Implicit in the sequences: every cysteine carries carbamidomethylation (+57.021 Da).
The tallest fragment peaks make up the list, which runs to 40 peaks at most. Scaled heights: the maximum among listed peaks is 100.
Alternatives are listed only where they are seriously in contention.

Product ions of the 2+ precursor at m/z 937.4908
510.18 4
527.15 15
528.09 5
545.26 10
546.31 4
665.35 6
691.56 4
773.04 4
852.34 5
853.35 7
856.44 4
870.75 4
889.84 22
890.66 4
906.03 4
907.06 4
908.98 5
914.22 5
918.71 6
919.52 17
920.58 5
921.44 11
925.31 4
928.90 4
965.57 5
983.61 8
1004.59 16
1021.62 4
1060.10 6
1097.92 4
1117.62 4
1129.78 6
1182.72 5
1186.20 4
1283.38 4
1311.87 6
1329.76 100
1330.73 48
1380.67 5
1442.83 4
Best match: SNETLPDLGSTEVLVATK, 0.60; something else, 0.40
Neutral mass: 1872.967 Da
Identified fragments:
510.18 4 n/a
527.15 15 b5-H2O
528.09 5 b5-H2O 13C
545.26 10 b5
546.31 4 b5 13C
665.35 6 y13^2
691.56 4 n/a
773.04 4 n/a
852.34 5 b8-H2O
853.35 7 b8-NH3
856.44 4 n/a
870.75 4 n/a
889.84 22 n/a
890.66 4 n/a
906.03 4 n/a
907.06 4 n/a
908.98 5 n/a
914.22 5 n/a
918.71 6 n/a
919.52 17 n/a
920.58 5 n/a
921.44 11 n/a
925.31 4 n/a
928.90 4 n/a
965.57 5 n/a
983.61 8 n/a
1004.59 16 y10
1021.62 4 n/a
1060.10 6 n/a
1097.92 4 n/a
1117.62 4 y11
1129.78 6 n/a
1182.72 5 n/a
1186.20 4 n/a
1283.38 4 n/a
1311.87 6 y13-H2O
1329.76 100 y13
1330.73 48 y13 13C
1380.67 5 n/a
1442.83 4 y14

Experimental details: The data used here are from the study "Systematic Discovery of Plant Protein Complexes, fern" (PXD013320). Organism(s): Ceratopteris richardii. Recorded for this sample: run type: fraction series; material: frond extract; extract: native extract, size exclusion chromatography. The digesting enzyme was trypsin. The instrument used was Orbitrap Fusion. Fragment masses are of low resolution, good to about 0.5 m/z.